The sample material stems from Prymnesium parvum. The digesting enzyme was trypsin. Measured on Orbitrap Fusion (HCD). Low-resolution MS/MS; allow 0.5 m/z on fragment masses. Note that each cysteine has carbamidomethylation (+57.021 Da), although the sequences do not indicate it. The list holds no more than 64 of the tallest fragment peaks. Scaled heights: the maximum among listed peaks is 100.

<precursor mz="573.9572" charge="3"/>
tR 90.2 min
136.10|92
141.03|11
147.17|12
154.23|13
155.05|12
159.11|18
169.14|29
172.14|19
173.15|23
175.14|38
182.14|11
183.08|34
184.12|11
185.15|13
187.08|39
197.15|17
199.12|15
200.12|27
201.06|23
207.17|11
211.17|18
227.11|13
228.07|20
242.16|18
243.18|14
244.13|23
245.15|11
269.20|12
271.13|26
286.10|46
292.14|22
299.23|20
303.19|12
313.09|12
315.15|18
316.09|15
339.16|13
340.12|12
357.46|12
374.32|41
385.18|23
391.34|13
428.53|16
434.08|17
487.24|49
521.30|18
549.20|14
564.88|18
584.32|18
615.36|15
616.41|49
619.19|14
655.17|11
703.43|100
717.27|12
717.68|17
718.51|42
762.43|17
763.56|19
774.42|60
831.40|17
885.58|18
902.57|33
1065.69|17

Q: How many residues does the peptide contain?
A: Number of residues: 16.

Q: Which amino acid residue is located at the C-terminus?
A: Arginine, i.e. R.

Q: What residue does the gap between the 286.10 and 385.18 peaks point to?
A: gap=99.08; residue=valine (V); residue mass=99.07

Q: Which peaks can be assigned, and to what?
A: 175.14 = y1, 303.19 = y2, 374.32 = y3, 487.24 = y4, 244.13 = y4²⁺, 616.41 = y5, 703.43 = y6, 774.42 = y7, 902.57 = y8, 1065.69 = y9, 187.08 = b2, 286.10 = b3, 385.18 = b4, 584.32 = b6, 159.11 = a2, 136.10 = immonium Y

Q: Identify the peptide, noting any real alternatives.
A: ADVVQAAYQASELAQR, confident

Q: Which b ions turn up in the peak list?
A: b2, b3, b4 and b6.

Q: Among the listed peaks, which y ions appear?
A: y1, y2, y3, y4, y5, y6, y7, y8 and y9.

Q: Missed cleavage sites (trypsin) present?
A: No missed cleavages.

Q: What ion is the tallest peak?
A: The ion at m/z 703.43 is y6, corresponding to the last 6 residues (SELAQR), charge 1+.